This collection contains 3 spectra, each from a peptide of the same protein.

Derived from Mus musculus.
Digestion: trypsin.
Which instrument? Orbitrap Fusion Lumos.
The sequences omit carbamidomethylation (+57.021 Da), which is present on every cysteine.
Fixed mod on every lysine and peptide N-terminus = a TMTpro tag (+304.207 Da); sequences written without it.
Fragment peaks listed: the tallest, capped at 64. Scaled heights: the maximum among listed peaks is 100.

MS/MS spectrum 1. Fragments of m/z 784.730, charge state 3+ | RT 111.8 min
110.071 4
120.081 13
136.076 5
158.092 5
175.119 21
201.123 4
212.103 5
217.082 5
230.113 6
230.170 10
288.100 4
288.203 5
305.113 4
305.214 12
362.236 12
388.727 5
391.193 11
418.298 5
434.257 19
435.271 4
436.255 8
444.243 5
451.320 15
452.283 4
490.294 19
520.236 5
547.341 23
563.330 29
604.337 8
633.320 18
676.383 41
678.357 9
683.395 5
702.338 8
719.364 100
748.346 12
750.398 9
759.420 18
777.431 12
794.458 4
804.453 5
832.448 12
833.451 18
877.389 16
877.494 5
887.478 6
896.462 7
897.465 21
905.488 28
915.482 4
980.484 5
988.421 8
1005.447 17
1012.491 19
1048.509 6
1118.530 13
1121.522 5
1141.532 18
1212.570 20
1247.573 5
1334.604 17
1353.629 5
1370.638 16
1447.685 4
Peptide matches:
1. ELETQISELQEDLESER (0.99)
Peaks accounted for: b3 at 676.38, b5 at 905.49, b2 at 547.34, y1 at 175.12, b1 at 434.26, y5 at 633.32, b4-H2O at 759.42, y8 at 1005.45, y11 at 1334.60, y7 at 877.39, y9 at 1118.53, cleaved tag at 305.21, b4 at 777.43, y6 at 748.35, y3 at 391.19, y8-NH3 at 988.42, b5-H2O at 887.48, y10 at 1247.57, a5 at 877.49, y4 at 520.24, y1-NH3 at 158.09, y12 at 1447.69
Looks chimeric with: GQNDLM(ox)GTAEDFADQFLR (3+, m/z 783.38): y2 at 288.20, y3 at 435.27, b2 at 490.29, y4 at 563.33, b3 at 604.34, y5 at 678.36, b4 at 719.36, b5 at 832.45, y7 at 896.46

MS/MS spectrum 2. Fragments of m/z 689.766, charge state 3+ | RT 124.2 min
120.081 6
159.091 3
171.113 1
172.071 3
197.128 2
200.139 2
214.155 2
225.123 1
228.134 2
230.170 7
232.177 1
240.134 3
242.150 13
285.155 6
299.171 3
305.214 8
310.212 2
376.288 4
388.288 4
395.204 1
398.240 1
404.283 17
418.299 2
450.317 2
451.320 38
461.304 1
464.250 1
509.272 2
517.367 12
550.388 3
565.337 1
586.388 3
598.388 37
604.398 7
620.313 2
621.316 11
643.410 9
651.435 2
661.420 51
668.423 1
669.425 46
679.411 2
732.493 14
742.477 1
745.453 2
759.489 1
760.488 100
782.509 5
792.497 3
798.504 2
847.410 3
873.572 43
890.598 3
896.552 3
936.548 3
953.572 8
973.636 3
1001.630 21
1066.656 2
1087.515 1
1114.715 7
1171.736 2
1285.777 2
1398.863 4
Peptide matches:
1. VISGVLQLGNIAFK (0.99)
Peaks accounted for: b5 at 760.49, b4 at 661.42, y3 at 669.43, b6 at 873.57, y1 at 451.32, y2 at 598.39, b7 at 1001.63, b1 at 404.28, a5 at 732.49, internal LQ at 242.15, b2 at 517.37, b4-H2O at 643.41, cleaved tag at 305.21, y6 at 953.57, b3 at 604.40, b8 at 1114.72, internal LGN at 285.16, F immonium at 120.08, y4 at 782.51, a1 at 376.29, b11 at 1398.86, b3-H2O at 586.39, a7 at 973.64, y5 at 896.55, y6-NH3 at 936.55, internal QLG at 299.17, internal GN at 172.07, internal LQ-CO at 214.16, internal NI-CO at 200.14, b9 at 1171.74, b10 at 1285.78, internal NI at 228.13, y7 at 1066.66, internal GVLQ at 398.24, b5-H2O at 742.48, internal LG at 171.11
Looks chimeric with: GGSDPETTGIQIWSEVFTVK (4+, m/z 690.62): y2 at 550.39, b4 at 621.32, y3 at 651.44, y4 at 798.50, b6 at 847.41

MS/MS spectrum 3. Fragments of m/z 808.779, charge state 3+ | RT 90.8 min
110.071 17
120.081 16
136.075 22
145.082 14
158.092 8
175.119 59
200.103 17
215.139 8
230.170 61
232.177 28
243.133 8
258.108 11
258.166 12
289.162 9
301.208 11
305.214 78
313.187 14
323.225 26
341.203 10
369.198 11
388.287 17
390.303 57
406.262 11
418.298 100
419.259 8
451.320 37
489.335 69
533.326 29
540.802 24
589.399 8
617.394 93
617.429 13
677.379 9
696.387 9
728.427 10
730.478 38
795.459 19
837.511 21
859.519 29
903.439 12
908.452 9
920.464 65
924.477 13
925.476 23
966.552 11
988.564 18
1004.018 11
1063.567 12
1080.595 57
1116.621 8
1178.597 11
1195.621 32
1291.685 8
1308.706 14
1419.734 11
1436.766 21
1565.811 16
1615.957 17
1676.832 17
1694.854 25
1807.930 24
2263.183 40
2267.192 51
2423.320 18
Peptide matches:
1. IAQLEEQLDNETKER (0.99)
Peaks accounted for: b1 at 418.30, b3 at 617.39, cleaved tag at 305.21, b2 at 489.34, y1 at 175.12, a1 at 390.30, y6 at 1080.60, b4 at 730.48, y7 at 1195.62, b5 at 859.52, y11 at 1694.85, y6++ at 540.80, y12 at 1807.93, y9 at 1436.77, y4 at 837.51, b6 at 988.56, y11-H2O at 1676.83, internal AQ at 200.10, y10 at 1565.81, y8 at 1308.71, internal AQL at 313.19, y6-NH3 at 1063.57, y14++ at 1004.02, y7-NH3 at 1178.60, y9-NH3 at 1419.73, internal EQ at 258.11, y5 at 966.55, internal LE at 243.13, y4++ at 419.26, y8-NH3 at 1291.69, internal LE-CO at 215.14, b7 at 1116.62, y1-NH3 at 158.09, a3 at 589.40

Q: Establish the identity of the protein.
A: Myosin-9 (Myh9, Q8VDD5).